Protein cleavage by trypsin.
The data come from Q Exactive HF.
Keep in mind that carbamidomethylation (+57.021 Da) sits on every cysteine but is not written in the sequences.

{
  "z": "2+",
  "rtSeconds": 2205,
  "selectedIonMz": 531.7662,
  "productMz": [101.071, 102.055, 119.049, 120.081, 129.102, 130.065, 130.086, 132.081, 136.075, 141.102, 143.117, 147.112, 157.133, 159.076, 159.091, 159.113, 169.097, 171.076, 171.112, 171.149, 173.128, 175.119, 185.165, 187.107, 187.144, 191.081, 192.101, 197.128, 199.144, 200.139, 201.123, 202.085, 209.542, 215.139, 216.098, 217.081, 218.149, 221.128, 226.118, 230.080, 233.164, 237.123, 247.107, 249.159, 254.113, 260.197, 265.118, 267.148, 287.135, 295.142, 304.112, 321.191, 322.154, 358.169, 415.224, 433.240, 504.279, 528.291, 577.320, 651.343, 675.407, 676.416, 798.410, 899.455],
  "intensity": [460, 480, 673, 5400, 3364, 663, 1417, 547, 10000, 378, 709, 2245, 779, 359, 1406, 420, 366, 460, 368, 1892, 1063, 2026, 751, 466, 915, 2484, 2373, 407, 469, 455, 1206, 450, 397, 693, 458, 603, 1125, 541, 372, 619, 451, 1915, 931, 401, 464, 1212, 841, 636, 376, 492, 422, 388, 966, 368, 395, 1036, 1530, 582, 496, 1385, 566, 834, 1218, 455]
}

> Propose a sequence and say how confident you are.
YTFFASQAK - almost certain, 99%

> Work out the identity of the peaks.
101.07 (immonium Q), 120.08 (immonium F), 129.10 (y1-18), 130.09 (y1-17), 136.08 (immonium Y), 147.11 (y1), 159.08 (int(AS)), 200.14 (y2-18), 201.12 (y2-17), 216.10 (int(SQ)), 218.15 (y2), 237.12 (a2), 247.11 (b2-18), 265.12 (b2), 267.15 (int(FF-28)), 287.14 (int(ASQ)), 295.14 (int(FF)), 358.17 (int(ASQA)), 415.22 (y4-18), 433.24 (y4), 504.28 (y5), 651.34 (y6), 798.41 (y7), 899.46 (y8)

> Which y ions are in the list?
y1, y2, y4, y5, y6, y7 and y8.

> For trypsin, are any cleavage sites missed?
It has none.

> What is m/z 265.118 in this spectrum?
It is b2 at m/z 265.118: the first 2 residues (YT), charge 1+.

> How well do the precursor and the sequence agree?
The theoretical m/z is 531.7664, which gives an error of -0.3 ppm.